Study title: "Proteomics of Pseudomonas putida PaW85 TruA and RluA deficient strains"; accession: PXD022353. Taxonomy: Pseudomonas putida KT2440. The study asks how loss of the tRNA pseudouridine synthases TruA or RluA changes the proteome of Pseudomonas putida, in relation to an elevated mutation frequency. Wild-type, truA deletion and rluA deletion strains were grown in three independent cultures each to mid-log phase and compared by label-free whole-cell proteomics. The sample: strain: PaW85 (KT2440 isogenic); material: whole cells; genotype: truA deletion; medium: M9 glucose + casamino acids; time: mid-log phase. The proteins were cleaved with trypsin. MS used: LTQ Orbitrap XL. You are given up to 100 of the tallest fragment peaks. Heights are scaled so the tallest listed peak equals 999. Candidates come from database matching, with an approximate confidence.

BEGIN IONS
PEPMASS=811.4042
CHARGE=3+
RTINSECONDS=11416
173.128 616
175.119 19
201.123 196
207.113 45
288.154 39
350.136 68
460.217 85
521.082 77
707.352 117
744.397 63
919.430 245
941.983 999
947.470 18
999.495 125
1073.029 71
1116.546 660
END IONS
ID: SISFDPNLRPSLWPDQSSMVR (prob. 0.90)
Modifications: none; Chemical formula: C107H166N30O33S; Calculated monoisotopic mass: 2431.1954 Da; Precursor error: -1.9 ppm; Explained intensity: 94%; Bonds covered: 7 of 20; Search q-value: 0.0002; Protein: 2-ketogluconokinase (kguK, Q88HH9); Protein positions: 162-182; Observed mass: 2431.191 Da
Assignments: 175.119 [y1]; 707.352 [y6]; 919.430 [y8]; 460.217 [y8²⁺]; 941.983 [y16²⁺]; 999.495 [y17²⁺]; 1073.029 [y18²⁺]; 1116.546 [y19²⁺]; 201.123 [b2]; 288.154 [b3]; 173.128 [a2]; 350.136 [int(SFD)]